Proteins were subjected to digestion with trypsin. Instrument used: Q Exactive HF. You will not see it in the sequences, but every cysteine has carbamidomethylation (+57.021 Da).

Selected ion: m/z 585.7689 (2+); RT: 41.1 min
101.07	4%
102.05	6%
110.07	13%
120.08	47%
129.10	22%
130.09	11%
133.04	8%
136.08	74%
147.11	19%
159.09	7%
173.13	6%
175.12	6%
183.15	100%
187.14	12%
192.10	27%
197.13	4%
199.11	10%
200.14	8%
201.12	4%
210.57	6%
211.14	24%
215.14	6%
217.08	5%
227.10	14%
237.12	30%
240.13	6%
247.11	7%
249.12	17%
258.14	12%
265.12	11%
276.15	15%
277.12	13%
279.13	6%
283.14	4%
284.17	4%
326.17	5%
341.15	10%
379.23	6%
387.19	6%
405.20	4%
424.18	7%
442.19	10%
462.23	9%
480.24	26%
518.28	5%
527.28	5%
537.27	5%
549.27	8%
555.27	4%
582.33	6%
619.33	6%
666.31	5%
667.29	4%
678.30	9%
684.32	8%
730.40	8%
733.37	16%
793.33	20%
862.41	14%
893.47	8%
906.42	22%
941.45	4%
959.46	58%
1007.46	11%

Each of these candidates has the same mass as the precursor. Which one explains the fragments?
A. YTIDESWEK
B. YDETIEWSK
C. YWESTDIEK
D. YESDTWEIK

A, peptide YTIDESWEK. Per candidate, the matched b and y ions number 9 for A, 3 for B, 3 for C and 2 for D.

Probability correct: 0.99
Annotation:
102.05 imm(E)
129.10 y1-H2O+
130.09 y1-NH3+
136.08 imm(Y)
147.11 y1+
159.09 imm(W)
237.12 a2+
247.11 b2-H2O+
258.14 y2-H2O+
265.12 b2+
276.15 y2+
462.23 y3+
549.27 y4+
678.30 y5+
793.33 y6+
906.42 y7+
1007.46 y8+